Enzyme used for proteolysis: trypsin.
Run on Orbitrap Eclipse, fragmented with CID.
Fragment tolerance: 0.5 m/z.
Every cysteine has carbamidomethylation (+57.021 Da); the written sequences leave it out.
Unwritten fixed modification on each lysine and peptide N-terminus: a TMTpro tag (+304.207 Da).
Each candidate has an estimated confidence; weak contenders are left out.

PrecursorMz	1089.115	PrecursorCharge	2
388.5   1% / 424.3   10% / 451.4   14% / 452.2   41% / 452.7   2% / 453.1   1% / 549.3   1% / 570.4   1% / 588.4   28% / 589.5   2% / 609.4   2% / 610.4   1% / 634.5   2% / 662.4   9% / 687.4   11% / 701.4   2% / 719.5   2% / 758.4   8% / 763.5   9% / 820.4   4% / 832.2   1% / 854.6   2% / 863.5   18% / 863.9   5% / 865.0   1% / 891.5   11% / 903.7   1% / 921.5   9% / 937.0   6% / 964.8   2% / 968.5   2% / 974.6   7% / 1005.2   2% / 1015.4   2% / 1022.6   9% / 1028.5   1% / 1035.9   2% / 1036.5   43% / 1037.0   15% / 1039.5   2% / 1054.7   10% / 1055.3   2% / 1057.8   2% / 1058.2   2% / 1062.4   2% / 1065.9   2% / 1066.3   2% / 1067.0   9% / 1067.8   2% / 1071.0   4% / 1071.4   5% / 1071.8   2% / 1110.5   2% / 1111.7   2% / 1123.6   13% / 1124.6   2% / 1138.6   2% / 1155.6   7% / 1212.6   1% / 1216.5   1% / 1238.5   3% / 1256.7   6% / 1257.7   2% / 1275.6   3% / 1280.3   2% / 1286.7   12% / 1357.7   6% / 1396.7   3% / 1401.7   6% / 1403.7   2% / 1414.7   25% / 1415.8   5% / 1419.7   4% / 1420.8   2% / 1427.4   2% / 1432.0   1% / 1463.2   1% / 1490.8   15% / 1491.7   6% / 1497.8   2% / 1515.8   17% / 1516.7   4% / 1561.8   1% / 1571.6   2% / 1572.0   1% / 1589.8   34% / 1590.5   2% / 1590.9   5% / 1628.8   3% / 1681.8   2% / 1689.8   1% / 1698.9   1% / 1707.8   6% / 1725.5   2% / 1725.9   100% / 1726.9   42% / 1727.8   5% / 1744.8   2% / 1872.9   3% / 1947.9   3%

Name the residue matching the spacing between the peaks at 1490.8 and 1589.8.
Spacing 99.0 -> valine (V), residue mass 99.1.

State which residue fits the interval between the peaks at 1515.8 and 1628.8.
The gap equals 113.0 and corresponds to leucine or isoleucine (L/I), which has a residue mass of 113.1.

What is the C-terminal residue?
K = lysine.

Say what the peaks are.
{"424.3": "a1+", "451.4": "y1+", "452.2": "b1+", "588.4": "y2+", "589.5": "y2+ 13C", "662.4": "b3+", "687.4": "y3+", "758.4": "y4+ or y11++", "763.5": "b4+", "820.4": "b5+", "863.5": "y13++ or a6+", "891.5": "b6+", "921.5": "y5+", "1022.6": "y6+", "1036.5": "b7-H2O+", "1054.7": "b7+", "1123.6": "y7+", "1124.6": "y7+ 13C", "1138.6": "b8-NH3+", "1155.6": "b8+", "1256.7": "b9+", "1257.7": "b9+ 13C", "1286.7": "y8+", "1357.7": "y9+", "1396.7": "y10-H2O+", "1401.7": "b10-H2O+", "1414.7": "y10+", "1415.8": "y10+ 13C", "1419.7": "b10+", "1420.8": "b10+ 13C", "1490.8": "b11+", "1491.7": "b11+ 13C", "1497.8": "y11-H2O+", "1515.8": "y11+", "1516.7": "y11+ 13C", "1589.8": "b12+", "1628.8": "y12+", "1707.8": "y13-H2O+", "1725.9": "y13+"}

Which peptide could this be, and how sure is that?
FPLTGAYTTYAVHK, probability 0.99

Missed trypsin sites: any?
No missed sites.

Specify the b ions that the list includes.
b1, b3, b4, b5, b6, b7, b8, b9, b10, b11 and b12.

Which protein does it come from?
Alkaline phosphatase (KY5_4199c, A0A291QCJ4), residues 86 to 99.

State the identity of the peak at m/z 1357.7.
m/z 1357.7 is due to y9+, that is, the last 9 residues (AYTTYAVHK), charge 1+.